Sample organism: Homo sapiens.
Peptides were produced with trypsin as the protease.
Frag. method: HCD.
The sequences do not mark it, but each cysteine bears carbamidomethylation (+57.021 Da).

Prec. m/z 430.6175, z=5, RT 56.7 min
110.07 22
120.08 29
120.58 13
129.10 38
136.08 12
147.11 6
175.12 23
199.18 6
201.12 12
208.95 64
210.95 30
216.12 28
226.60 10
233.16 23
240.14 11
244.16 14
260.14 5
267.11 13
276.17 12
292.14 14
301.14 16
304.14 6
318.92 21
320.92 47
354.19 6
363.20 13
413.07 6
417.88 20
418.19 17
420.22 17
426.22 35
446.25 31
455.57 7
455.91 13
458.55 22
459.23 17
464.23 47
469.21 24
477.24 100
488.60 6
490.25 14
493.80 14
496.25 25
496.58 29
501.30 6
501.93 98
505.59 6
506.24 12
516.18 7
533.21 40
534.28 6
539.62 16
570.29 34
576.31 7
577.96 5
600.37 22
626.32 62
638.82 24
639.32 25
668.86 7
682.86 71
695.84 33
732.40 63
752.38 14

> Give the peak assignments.
110.07 (H immonium); 120.08 (F immonium); 175.12 (y1); 240.14 (b2-CH4SO); 267.11 (b4^2); 304.14 (b2); 354.19 (b3-CH4SO); 418.19 (b3); 426.22 (y9^3); 464.23 (y10^3); 469.21 (b4-CH4SO); 501.93 (y11^3); 506.24 (y7^2); 516.18 (b4-NH3); 533.21 (b4); 539.62 (y12^3); 570.29 (y8^2); 577.96 (y13^3); 638.82 (y9^2); 639.32 (y9^2+i); 695.84 (y10^2); 752.38 (y11^2)

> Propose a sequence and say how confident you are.
RM[Oxidation]NDILNHKMREFCIR (very strong, 99%)